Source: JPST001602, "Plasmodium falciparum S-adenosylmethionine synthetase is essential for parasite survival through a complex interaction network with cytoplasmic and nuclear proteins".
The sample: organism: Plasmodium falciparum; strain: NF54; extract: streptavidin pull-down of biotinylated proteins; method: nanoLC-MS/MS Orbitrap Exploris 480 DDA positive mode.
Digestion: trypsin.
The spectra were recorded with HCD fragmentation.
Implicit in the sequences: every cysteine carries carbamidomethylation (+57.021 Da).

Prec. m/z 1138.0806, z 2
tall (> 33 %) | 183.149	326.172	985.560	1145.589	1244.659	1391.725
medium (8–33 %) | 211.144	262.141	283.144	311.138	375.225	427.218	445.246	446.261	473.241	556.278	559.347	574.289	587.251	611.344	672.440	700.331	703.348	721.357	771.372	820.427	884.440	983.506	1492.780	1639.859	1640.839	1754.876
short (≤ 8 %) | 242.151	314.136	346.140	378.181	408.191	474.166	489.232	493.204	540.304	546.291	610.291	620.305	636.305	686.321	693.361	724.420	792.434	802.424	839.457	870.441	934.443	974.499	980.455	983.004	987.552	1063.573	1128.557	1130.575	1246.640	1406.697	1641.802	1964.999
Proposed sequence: FYPLDFTFVCPSEIIALDK - 99%
PTMs: only the fixed ones
Theoretical neutral mass: 2274.1282 Da
Cleavages seen: 14 of 18
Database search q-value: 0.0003
Cleavage: one end was not made by the enzyme
Residues whose order the peaks leave open: F1-Y2, P11-E13, D18-K19
Ions assigned: y2 262.141; y3 375.225; y4 446.261; y5 559.347; y6 672.440; y9 985.560; y10 1145.589; y11 1244.659; y12 1391.725; y13 1492.780; y14 1639.859; y14^2 820.427; y15 1754.876; y17 1964.999; y17^2 983.004; b2 311.138; b3 408.191; b5 636.305; b9 1130.575; y10-NH3 1128.557; y17-NH3^2 974.499; a2 283.144; int(PL-CO) 183.149; int(PL) 211.144; int(PSE) 314.136; int(PLD) 326.172; int(PSEI) 427.218; int(PLDF) 473.241; int(CPSE) 474.166; int(YPLD) 489.232; int(PSEII) 540.304; int(PLDFT) 574.289; int(PSEIIA) 611.344; int(PLDFTF) 721.357; y17^2 iso1 983.506